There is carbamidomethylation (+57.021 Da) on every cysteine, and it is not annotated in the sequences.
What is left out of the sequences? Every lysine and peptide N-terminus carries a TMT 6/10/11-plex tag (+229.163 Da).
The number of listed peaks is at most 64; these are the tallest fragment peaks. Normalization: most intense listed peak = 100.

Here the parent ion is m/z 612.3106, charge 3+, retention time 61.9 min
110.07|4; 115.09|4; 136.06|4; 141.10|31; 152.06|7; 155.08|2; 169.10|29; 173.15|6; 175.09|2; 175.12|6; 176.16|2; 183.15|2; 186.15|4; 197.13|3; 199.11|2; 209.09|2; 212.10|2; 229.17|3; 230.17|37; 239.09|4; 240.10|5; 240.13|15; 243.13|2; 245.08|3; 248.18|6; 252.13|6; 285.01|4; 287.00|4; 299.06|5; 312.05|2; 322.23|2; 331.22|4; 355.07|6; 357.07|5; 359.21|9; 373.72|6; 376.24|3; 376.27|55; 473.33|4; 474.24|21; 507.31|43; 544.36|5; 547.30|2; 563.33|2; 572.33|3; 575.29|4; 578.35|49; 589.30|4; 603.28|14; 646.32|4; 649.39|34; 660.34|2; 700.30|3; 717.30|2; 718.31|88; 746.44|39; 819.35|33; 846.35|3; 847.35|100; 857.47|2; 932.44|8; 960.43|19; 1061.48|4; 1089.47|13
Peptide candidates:
1) EDEDEIEPAAMK (confidence 99%)
Modifications: only the fixed ones | Precursor error: +1.5 ppm | Matched intensity: 83% | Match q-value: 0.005 | Source protein: Nucleolin (NCL, P19338) | Protein positions: 165-176
Peak annotations:
141.10 → int. PA-CO
169.10 → int. PA
230.17 → cleaved tag
240.13 → int. PAA
243.13 → int. EI
245.08 → int. DE
331.22 → a1
359.21 → b1
373.72 → y5^2
376.27 → y1
474.24 → b2
507.31 → y2
575.29 → a3
578.35 → y3
603.28 → b3
649.39 → y4
700.30 → b4-H2O
718.31 → b4
746.44 → y5
819.35 → a5
847.35 → b5
857.47 → y6-H2O
932.44 → a6
960.43 → b6
1061.48 → a7
1089.47 → b7

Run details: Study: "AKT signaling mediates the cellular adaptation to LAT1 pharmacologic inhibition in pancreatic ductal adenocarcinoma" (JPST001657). Source organism: Homo sapiens. Enzyme used for proteolysis: trypsin. MS instrument: Q Exactive.